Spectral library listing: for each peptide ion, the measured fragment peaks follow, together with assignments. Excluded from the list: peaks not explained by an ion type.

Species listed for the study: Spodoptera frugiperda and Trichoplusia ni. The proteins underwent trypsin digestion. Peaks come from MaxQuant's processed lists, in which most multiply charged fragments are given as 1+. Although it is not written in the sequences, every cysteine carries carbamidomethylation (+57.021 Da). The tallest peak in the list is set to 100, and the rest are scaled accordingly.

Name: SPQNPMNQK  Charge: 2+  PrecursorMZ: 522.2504
129.102   6 "y1-H2O"
157.097   37 "a2"
185.092   19 "b2"
313.152   12 "b3"
389.216   12 "y3"
427.193   9 "b4"
470.221   11 "y8-NH3²⁺"
478.733   45 "y8²⁺"
617.307   100 "y5"
731.347   54 "y6"
842.382   35 "y7-NH3"
859.408   20 "y7"
ID confidence: 99%